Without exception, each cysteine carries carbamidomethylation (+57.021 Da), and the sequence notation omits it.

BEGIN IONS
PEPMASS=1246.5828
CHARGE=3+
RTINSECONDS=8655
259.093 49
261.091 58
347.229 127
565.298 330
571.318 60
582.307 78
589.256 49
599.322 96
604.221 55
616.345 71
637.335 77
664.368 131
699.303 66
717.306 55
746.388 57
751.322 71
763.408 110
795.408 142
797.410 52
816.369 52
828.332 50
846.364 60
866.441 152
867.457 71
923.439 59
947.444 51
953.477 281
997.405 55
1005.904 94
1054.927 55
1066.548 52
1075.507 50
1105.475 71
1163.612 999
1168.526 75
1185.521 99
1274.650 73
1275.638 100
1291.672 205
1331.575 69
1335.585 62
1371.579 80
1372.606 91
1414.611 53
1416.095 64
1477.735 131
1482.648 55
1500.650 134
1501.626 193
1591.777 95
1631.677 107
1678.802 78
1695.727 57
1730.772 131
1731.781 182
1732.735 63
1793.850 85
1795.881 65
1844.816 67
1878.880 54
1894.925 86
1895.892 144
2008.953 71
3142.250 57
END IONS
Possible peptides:
#1 GLFGQLFCDFGEEMVLTDSNGEQPLSAMVSMVTK: high
Mods: only the fixed ones
Formula: C162H253N39O54S4
Error: +3.6 ppm
Bonds covered: 21 of 33
Annotation:
- 259.093: EE internal
- 261.091: EM internal
- 347.229: y3+
- 565.298: y5+
- 582.307: y11++
- 599.322: b6-NH3+
- 616.345: b6+
- 637.335: y12-H2O++
- 664.368: y6+
- 746.388: b7-NH3+
- 763.408: b7+
- 795.408: y7+
- 866.441: y8+
- 923.439: b8+
- 953.477: y9+
- 1066.548: y10+
- 1163.612: y11+
- 1168.526: b10-NH3+
- 1185.521: b10+
- 1274.650: y12-NH3+
- 1291.672: y12+
- 1371.579: b12+
- 1477.735: y14+
- 1482.648: b13-H2O+
- 1500.650: b13+
- 1591.777: y15+
- 1631.677: b14+
- 1678.802: y16+
- 1730.772: b15+
- 1731.781: b15+ 13C
- 1793.850: y17+

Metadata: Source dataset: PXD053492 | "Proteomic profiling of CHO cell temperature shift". The sample was sourced from Cricetulus griseus. Sample details: strain: CHO-K1 (monoclonal antibody producing); material: cells; medium: SFM-II; treatment: temperature shift to 31 °C. The digest was prepared with trypsin. Instrument: Orbitrap Eclipse (fragmentation by HCD).